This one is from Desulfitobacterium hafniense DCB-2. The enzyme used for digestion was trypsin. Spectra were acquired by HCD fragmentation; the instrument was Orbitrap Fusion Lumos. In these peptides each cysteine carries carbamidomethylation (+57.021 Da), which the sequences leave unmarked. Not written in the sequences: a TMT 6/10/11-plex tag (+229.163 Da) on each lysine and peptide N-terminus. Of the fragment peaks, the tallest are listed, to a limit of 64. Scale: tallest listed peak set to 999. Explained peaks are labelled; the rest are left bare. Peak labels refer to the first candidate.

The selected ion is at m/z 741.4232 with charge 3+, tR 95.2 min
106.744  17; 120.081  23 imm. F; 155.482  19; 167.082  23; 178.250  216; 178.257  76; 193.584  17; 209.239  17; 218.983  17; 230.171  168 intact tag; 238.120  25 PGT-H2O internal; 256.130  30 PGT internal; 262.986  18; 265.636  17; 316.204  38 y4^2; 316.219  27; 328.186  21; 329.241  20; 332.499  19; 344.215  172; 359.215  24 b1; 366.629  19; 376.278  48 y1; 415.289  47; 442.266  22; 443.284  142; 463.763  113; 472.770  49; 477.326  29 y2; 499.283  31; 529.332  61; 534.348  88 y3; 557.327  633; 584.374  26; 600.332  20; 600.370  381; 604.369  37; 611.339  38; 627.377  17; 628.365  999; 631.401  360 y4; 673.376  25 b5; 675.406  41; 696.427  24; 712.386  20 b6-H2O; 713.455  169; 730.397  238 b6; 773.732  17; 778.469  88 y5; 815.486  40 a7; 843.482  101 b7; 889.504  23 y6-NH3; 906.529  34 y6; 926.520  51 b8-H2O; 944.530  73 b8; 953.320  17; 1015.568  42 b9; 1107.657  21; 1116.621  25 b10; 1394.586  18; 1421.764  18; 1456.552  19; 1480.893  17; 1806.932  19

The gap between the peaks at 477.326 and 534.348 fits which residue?
Delta = 57.022; match: glycine (G) (residue mass 57.021).

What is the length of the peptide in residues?
Peptide length = 18 residues.

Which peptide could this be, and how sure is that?
ELGGSGITATTVQFPGTK
ID confidence: 99%

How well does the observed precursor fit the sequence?
The calculated m/z equals 741.4193; accordingly, the error equals +5.3 ppm.

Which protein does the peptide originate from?
Flagellar Assembly Protein A N-terminal region domain-containing protein (Dhaf_4099, B8FTL6), residues 536 to 553.